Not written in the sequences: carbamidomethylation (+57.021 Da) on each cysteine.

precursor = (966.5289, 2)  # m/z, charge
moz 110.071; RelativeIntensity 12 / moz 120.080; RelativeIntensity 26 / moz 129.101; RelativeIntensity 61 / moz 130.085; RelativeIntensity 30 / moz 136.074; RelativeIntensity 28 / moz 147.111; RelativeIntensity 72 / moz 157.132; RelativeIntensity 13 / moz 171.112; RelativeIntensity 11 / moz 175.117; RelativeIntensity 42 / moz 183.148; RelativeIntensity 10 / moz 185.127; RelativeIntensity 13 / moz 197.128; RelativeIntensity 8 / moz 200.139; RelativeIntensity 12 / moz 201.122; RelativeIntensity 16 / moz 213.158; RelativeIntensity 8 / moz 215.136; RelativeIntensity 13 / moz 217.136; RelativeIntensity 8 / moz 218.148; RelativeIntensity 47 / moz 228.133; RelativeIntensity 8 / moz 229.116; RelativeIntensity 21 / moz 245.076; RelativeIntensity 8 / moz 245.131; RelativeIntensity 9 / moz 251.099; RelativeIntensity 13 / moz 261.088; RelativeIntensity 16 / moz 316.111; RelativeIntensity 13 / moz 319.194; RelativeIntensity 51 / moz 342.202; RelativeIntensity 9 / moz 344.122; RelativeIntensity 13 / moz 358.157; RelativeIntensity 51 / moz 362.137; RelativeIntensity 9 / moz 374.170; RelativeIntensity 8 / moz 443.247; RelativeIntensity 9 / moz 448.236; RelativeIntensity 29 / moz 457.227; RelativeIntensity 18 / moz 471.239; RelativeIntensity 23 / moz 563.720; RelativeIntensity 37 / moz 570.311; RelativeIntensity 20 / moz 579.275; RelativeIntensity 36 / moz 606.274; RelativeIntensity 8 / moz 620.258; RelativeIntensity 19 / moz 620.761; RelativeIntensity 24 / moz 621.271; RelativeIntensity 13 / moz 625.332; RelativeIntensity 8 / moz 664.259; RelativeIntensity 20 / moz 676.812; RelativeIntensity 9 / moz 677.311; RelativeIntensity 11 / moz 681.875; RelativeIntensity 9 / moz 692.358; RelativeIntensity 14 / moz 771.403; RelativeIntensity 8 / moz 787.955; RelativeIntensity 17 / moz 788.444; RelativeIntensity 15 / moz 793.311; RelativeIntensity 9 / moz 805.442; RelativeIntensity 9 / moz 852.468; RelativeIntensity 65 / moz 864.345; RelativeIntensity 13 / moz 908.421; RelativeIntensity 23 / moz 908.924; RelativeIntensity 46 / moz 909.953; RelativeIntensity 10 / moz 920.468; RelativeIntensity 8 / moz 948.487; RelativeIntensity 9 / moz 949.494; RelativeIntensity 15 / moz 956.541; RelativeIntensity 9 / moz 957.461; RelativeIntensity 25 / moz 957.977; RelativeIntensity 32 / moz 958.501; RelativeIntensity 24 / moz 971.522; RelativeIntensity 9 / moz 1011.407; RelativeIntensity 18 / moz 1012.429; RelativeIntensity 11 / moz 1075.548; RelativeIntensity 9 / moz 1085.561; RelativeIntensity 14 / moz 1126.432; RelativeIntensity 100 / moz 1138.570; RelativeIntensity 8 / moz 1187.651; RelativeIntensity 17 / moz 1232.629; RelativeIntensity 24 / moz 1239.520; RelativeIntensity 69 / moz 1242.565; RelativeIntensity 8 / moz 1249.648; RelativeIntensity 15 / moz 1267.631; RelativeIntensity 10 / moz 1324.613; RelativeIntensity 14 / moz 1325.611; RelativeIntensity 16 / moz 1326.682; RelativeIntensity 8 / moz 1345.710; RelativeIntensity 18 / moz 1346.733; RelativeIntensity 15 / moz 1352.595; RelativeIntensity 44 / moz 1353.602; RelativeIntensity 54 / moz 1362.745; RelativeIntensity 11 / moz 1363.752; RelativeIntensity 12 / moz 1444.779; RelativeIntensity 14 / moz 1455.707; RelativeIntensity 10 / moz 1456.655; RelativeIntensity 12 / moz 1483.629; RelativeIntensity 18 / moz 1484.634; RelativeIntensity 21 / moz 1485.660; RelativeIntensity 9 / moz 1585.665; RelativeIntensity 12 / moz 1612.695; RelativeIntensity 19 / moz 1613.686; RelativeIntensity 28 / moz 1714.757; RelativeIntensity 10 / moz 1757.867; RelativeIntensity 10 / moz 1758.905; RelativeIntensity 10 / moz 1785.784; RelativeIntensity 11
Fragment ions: y1 +R at 175.12, y7 at 788.44, y11 at 1249.65, y11++ at 625.33, y12 +I at 1362.75, y12++ at 681.88, y14++ +IV at 787.96, y15++ +E at 852.47, b2 +ID at 229.12, b3 +E at 358.16, b4 +I at 471.24, b5 +V at 570.31, y7-NH3 at 771.40, y9-NH3 at 971.52, y10-NH3 at 1085.56, y11-NH3 at 1232.63, y12-NH3 at 1345.71, y13-NH3 at 1444.78, a2 at 201.12, a4 at 443.25, int. EIV at 342.20, int. DEIV at 457.23, imm. F at 120.08, y12 isotope at 1363.75
Best match: IDEIVIFNSLGSEAIRR
Est. probability: 90%
Precursor mass error: -2.3 ppm; Explained intensity: 24%; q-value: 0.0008; Precursor neutral mass: 1931.043 Da
Probably mixed in: DYGRGDEAFDIIMETAK, 2+, precursor 965.95. Ions: y1 at 147.11, y2 at 218.15, y3 at 319.19, y4 at 448.24, y5 at 579.28, b6 at 664.26, y6 at 692.36, y7 at 805.44, b8 at 864.35, y8 at 920.47, b9 at 1011.41, b10 at 1126.43, y10 at 1138.57, b11 at 1239.52, b12 at 1352.60

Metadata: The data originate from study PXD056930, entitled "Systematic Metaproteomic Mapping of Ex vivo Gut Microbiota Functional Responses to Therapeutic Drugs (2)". Conditions of this sample: organism: human gut metagenome; material: feces (ex vivo cultured gut microbiota). Peptides were generated by digestion with trypsin. Spectra from Orbitrap Exploris 480, fragmentation method HCD.